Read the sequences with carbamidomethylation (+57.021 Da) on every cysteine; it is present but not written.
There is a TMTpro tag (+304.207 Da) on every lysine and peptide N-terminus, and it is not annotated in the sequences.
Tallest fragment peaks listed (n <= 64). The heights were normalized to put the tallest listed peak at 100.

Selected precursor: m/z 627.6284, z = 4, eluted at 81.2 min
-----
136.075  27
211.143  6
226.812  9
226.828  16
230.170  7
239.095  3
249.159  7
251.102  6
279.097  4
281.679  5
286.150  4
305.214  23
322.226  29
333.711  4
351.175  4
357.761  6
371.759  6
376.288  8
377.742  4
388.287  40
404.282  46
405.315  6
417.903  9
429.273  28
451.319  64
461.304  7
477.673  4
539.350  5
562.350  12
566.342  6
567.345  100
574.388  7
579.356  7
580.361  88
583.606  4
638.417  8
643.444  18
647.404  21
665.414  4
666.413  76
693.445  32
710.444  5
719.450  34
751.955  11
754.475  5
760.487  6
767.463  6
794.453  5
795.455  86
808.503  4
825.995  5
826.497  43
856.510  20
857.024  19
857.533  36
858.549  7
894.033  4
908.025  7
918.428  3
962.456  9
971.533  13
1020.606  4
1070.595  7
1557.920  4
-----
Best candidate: VYVEPLKVDYLEK
Estimated probability: 0.99
Molecular formula: C100[13C]21H194N18[15N]6O31
Theoretical neutral mass: 2506.4868 Da
Share of listed intensity explained: 76%
Protein match: Carbamoyl-phosphate synthase (carB, Q6MPJ5)
Organism: Bdellovibrio bacteriovorus
Precursor neutral mass: 2506.484 Da
Fragment matches: {"b2": 567.345, "y2": 580.361, "b4": 795.455, "b3": 666.413, "y1": 451.319, "b1": 404.282, "b9++": 826.497, "y9++ isotope": 857.533, "b7++": 719.450, "y3": 693.445, "imm(Y)": 136.075, "intact tag": 305.214, "internal KVD": 647.404, "y4": 856.510, "y9++": 857.024, "internal PLK": 643.444, "y5": 971.533, "y2-H2O": 562.350, "y7++": 751.955, "a1": 376.288, "a3": 638.417, "b10++": 908.025, "y6": 1070.595, "internal PL": 211.143, "internal DY-CO": 251.102, "a4": 767.463, "internal LKVD": 760.487, "b7-H2O++": 710.444, "y2-H2O++": 281.679, "a2": 539.350, "internal DY": 279.097, "internal PLKVDY": 1020.606, "y8++": 808.503}

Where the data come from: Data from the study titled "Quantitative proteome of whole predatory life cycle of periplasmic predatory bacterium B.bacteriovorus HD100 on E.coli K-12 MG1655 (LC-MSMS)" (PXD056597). Taxon: Bdellovibrio bacteriovorus HD100. Recorded for this sample: strain: HD100 and K-12 MG1655; material: cell pellet; genotype: wild type; medium: Ca/HEPES buffer. The protease here was trypsin. The experiment used Orbitrap Fusion Lumos as its mass spectrometer.